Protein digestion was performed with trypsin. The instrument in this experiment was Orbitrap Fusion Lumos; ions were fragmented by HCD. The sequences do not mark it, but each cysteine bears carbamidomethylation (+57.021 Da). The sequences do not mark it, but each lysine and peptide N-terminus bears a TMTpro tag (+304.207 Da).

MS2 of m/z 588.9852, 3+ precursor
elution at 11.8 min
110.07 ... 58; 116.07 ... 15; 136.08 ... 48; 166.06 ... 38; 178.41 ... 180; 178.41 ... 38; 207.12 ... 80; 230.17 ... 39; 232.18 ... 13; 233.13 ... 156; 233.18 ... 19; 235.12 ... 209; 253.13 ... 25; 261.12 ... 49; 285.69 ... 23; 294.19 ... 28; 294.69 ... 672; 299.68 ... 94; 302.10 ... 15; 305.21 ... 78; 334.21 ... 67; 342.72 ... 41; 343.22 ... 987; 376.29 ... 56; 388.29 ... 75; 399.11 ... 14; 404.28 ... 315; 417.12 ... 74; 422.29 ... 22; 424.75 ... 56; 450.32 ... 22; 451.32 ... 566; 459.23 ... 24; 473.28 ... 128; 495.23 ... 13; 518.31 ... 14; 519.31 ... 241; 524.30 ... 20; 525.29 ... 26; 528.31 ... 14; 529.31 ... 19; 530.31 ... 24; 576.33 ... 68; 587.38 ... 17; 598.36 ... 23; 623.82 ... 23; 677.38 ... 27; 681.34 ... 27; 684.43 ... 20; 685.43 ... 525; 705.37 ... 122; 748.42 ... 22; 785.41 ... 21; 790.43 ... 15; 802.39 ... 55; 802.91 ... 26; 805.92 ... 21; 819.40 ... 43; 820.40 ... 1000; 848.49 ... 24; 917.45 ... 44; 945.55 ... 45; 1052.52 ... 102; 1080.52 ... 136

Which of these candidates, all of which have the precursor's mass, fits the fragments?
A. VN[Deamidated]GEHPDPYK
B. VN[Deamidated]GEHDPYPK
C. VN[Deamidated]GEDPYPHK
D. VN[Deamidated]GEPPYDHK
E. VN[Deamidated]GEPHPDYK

C, VN[Deamidated]GEDPYPHK. Tally of matched b and y ions: 7 for A, 7 for B, 17 for C, 8 for D and 7 for E.

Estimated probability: 99%
Ions assigned: 110.07 (H immonium); 136.08 (Y immonium); 207.12 (int PH-CO); 233.13 (int PY-CO); 235.12 (int PH); 261.12 (int PY); 294.69 (y2²⁺); 302.10 (int N[Deamidated]GE); 305.21 (whole tag); 343.22 (y3²⁺); 376.29 (a1); 404.28 (b1); 417.12 (int N[Deamidated]GED); 424.75 (y4²⁺); 451.32 (y1); 473.28 (y5²⁺); 495.23 (int PYPH); 519.31 (b2); 576.33 (b3); 623.82 (y8²⁺); 677.38 (a4); 681.34 (y9²⁺); 685.43 (y3); 705.37 (b4); 802.39 (b5-H2O); 820.40 (b5); 848.49 (y4); 917.45 (b6); 945.55 (y5); 1052.52 (a7); 1080.52 (b7)